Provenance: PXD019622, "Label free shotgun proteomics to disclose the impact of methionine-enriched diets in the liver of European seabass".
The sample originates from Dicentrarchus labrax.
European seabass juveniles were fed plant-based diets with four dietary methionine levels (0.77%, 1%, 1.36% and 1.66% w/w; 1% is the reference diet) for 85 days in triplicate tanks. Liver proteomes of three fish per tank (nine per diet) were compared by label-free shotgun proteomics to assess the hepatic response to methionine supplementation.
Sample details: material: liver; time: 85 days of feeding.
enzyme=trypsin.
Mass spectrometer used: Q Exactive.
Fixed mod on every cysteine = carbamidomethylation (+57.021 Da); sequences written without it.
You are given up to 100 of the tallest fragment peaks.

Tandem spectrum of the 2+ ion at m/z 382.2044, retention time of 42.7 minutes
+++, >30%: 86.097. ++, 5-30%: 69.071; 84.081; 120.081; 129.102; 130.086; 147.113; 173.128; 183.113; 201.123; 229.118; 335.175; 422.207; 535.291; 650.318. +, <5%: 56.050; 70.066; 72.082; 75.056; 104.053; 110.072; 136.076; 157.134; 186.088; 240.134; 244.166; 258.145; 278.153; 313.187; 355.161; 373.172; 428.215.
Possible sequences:
  IDISGMK: almost certain, 99%
Monoisotopic mass: 762.3946 Da | Error: -0.4 ppm | Share of listed intensity explained: 81% | Bond coverage: 6 of 6 | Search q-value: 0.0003 | From protein: Large ribosomal subunit protein eL6 (A0A8C4E4Z1) | Species: Dicentrarchus labrax | Neutral mass: 762.394 Da
Fragment annotation: 84.081 -> immonium K-NH3 | 86.097 -> immonium L/I | 104.053 -> immonium M | 129.102 -> y1-H2O | 130.086 -> y1-NH3 | 147.113 -> y1 | 201.123 -> a2 | 229.118 -> b2 | 240.134 -> internal ISG-H2O | 258.145 -> internal ISG | 278.153 -> y2 | 335.175 -> y3 | 373.172 -> internal DISG | 422.207 -> y4 | 535.291 -> y5 | 650.318 -> y6